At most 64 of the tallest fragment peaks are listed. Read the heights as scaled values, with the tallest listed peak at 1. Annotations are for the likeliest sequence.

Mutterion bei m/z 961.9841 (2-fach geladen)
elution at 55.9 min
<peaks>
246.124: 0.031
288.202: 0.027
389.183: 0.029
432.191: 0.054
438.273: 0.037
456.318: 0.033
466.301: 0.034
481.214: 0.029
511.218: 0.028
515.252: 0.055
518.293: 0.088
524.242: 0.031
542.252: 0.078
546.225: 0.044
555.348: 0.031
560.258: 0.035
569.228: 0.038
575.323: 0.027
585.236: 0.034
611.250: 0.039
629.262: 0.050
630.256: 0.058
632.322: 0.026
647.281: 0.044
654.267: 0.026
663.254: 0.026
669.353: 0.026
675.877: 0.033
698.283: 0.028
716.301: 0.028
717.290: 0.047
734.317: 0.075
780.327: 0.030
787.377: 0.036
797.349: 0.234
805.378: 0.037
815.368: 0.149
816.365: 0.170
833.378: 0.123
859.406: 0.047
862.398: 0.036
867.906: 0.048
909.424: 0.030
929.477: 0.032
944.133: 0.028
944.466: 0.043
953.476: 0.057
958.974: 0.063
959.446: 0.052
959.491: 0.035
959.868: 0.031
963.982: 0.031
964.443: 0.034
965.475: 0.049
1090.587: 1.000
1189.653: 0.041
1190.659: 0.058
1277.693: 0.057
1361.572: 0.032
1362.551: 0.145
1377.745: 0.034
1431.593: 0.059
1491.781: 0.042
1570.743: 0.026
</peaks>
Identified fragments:
  288.202 y_2 +LR
  518.293 y_4 +ET
  1090.587 y_9
  1189.653 y_10 +V
  1377.745 y_12 +TS
  1491.781 y_13 +N
  432.191 b_4
  546.225 b_5 +N
  647.281 b_6 +T
  734.317 b_7 +S
  833.378 b_8 +V
  629.262 b_6-H2O
  630.256 b_6-NH3
  716.301 b_7-H2O
  717.290 b_7-NH3
  815.368 b_8-H2O
  816.365 b_8-NH3
  246.124 a_2
  805.378 a_8
  953.476 p-NH3^2
  1190.659 y_10+i
ID: SWGTNTSVPNTFIETLR (0.90)
Modified residues: none; Chemical formula: C85H131N23O28; Precursor error: +0.1 ppm; Explained intensity: 54%; Cleavages seen: 7 of 16; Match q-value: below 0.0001; Order taken from the database: S1-T4, P9-I13, E14-T15, L16-R17

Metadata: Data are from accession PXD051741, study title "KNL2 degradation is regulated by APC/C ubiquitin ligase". The sample was taken from Arabidopsis thaliana. Sample details: extract: IgG bead affinity purification, in-gel tryptic digest. The enzyme used for digestion was trypsin. Instrument | maXis.